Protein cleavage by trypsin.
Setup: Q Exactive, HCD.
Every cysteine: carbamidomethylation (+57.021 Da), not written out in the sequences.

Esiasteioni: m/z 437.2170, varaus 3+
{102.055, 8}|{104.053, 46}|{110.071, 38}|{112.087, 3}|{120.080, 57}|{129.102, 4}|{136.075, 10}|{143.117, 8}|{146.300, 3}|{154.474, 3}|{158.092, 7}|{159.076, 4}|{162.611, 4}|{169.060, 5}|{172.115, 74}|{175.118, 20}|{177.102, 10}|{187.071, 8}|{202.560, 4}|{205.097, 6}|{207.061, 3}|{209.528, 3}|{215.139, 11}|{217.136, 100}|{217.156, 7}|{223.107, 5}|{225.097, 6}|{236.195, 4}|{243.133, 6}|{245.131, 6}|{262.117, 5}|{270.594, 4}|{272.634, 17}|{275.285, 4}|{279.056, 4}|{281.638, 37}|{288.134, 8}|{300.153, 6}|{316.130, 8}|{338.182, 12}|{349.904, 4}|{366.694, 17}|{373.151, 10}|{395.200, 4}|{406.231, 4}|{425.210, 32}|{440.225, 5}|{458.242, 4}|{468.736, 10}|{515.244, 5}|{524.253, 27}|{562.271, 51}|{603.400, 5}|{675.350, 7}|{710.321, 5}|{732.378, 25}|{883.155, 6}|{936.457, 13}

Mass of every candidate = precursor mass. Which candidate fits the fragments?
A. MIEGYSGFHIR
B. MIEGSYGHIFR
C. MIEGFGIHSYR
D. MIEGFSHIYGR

Option: C; peptide: MIEGFGIHSYR. Matched b and y fragment ions: 5 for A, 5 for B, 12 for C and 8 for D.

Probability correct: 0.99
Assignments:
* 175.118 = y1
* 338.182 = y2
* 425.210 = y3
* 562.271 = y4
* 281.638 = y4++
* 675.350 = y5
* 732.378 = y6
* 366.694 = y6++
* 440.225 = y7++
* 936.457 = y8
* 468.736 = y8++
* 245.131 = b2
* 158.092 = y1-NH3
* 272.634 = y4-H2O++
* 524.253 = y9-H2O++
* 217.136 = a2
* 159.076 = int(EG-CO)
* 169.060 = int(EG-H2O)
* 177.102 = int(GF-CO)
* 187.071 = int(EG)
* 205.097 = int(GF)
* 215.139 = int(IE-CO)
* 225.097 = int(HS)
* 243.133 = int(IE)
* 262.117 = int(GFG)
* 300.153 = int(IEG)
* 395.200 = int(GIHS)
* 102.055 = E immonium
* 104.053 = M immonium
* 110.071 = H immonium
* 112.087 = R-NH3 immonium
* 120.080 = F immonium
* 136.075 = Y immonium